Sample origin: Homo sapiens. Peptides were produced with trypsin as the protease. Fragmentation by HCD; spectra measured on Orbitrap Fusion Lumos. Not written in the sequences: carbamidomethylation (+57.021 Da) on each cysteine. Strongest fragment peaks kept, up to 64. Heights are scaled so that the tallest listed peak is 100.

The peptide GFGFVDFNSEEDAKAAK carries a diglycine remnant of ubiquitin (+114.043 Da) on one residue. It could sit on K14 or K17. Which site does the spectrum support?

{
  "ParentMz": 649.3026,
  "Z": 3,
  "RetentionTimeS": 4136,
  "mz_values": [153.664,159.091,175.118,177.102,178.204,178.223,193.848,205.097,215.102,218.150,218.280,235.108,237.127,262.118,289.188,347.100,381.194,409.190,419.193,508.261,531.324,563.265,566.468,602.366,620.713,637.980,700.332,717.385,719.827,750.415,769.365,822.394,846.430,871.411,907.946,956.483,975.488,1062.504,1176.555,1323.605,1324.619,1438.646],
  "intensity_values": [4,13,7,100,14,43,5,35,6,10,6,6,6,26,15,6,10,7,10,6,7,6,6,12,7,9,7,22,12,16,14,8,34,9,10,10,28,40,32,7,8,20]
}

The location is K14: GFGFVDFNSEEDAK[GG]AAK. When tested against y2 at 218.150 and y3 at 289.188, the placement at K14 holds and the placement at K17 does not.

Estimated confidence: very strong, 99%
Fragment annotation: 218.150 y2 +AK | 289.188 y3 +A | 531.324 y4 +K[GG] | 602.366 y5 +A | 717.385 y6 +D | 846.430 y7 +E | 975.488 y8 +E | 1062.504 y9 +S | 1176.555 y10 +N | 1323.605 y11 +F | 1438.646 y12 +D | 719.827 y12++ | 769.365 y13++ +V | 871.411 y15++ +GF | 205.097 b2 +GF | 262.118 b3 +G | 409.190 b4 +F | 508.261 b5 +V | 177.102 a2 | 381.194 a4 | 215.102 int(VD) | 419.193 int(GFVD) | 1324.619 y11 M+1